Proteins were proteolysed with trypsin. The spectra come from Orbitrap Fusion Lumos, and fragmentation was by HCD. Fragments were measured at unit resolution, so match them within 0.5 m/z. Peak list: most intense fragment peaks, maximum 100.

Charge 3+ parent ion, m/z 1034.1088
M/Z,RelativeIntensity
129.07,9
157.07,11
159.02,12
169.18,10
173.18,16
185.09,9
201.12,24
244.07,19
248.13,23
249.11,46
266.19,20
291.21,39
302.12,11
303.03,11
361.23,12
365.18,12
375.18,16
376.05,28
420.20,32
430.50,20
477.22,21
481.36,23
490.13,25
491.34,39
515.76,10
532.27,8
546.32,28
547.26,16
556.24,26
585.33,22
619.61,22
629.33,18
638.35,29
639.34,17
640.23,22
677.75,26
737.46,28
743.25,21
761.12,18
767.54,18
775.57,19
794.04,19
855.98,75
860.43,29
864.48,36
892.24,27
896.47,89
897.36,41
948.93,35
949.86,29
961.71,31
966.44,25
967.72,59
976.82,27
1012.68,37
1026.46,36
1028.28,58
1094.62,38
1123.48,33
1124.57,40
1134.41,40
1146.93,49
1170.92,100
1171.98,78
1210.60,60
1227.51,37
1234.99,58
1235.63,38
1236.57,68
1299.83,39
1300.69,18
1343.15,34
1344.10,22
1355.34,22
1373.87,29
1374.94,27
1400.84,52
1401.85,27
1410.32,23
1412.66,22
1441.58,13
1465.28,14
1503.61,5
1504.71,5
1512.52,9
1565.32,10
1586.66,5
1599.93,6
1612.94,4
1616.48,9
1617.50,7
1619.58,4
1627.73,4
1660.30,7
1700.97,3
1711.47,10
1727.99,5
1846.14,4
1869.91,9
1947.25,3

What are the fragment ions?
y1-18 at 129.07, b2-18 at 248.13, b2-17 at 249.11, b2 at 266.19, y3 at 291.21, y4 at 420.20, b10^2 at 490.13, y5 at 491.34, y6 at 638.35, b14^2 at 743.25, y7 at 767.54, b9-17 at 860.43, b16^2 at 864.48, y8 at 896.47, y8 iso1 at 897.36, precursor-18^3 at 1028.28, y10 at 1123.48, y11 at 1210.60, y12 at 1373.87, y12 iso1 at 1374.94, b16 at 1727.99

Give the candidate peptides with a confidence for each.
  QHPLADGSATMEDMNEYSNIEEFAEGSK | very high